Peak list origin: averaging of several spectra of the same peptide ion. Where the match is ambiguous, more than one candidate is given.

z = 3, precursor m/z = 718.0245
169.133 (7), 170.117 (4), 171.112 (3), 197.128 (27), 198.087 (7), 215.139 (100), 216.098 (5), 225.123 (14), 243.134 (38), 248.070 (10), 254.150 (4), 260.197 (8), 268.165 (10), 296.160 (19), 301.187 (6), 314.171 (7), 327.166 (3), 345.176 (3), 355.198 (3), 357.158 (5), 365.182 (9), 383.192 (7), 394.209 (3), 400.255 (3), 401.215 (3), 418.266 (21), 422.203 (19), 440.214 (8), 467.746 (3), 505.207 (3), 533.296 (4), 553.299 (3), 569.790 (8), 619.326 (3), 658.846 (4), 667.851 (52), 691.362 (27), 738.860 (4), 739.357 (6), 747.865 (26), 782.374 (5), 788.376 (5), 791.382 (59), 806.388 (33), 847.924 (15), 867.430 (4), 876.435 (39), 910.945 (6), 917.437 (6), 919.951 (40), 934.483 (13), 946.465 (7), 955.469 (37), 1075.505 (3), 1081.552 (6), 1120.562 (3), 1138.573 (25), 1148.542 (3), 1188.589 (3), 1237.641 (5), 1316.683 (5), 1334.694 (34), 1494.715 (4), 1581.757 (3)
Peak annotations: [(169.13, "internal PV-CO"), (171.11, "internal GL"), (197.13, "internal PV"), (198.09, "internal ASG-H2O"), (215.14, "a2"), (216.10, "internal ASG"), (225.12, "b2-H2O"), (243.13, "b2"), (248.07, "internal SC[+57.0215]"), (254.15, "internal PVG"), (260.20, "y2"), (296.16, "b3-H2O"), (314.17, "b3"), (345.18, "internal SGLS"), (357.16, "internal C[+57.0215]PV"), (383.19, "b4-H2O"), (400.26, "y4-H2O"), (401.22, "internal PVGF"), (418.27, "y4"), (440.21, "b5-H2O"), (467.75, "y9++"), (533.30, "y5"), (553.30, "b6-H2O"), (569.79, "y11++"), (619.33, "y12++"), (658.85, "y13-H2O++"), (667.85, "y13++"), (691.36, "y7"), (738.86, "y14-H2O++"), (739.36, "y14-NH3++"), (747.87, "y14++"), (782.37, "y15-H2O++"), (788.38, "y8-H2O"), (791.38, "y15++"), (806.39, "y8"), (847.92, "y16++"), (867.43, "y17-H2O++"), (876.44, "y17++"), (910.95, "y18-H2O++"), (919.95, "y18++"), (934.48, "y9"), (946.47, "y19-H2O++"), (955.47, "y19++"), (1081.55, "y10"), (1120.56, "y11-H2O"), (1138.57, "y11"), (1237.64, "y12"), (1316.68, "y13-H2O"), (1334.69, "y13"), (1494.72, "y14"), (1581.76, "y15")]
Sequence: ELASGLSC[+57.0215]PVGFKN[+0.9840]GTDGTIK [firm, 99%]
Mods: carbamidomethylation on C8 and deamidation on N14
Share of listed intensity explained: 91%
Cleavages seen: 16 of 20
Source protein: Phospho-2-dehydro-3-deoxyheptonate aldolase, Phe-sensitive (aroG, P0AB91)
Position in protein: 174-194
Species: Escherichia coli
Order taken from the database: E1-L2, G15-T16, G18-T19, I20-K21

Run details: Sampled organism(s): Escherichia coli. Tandem mass spectra were obtained by HCD.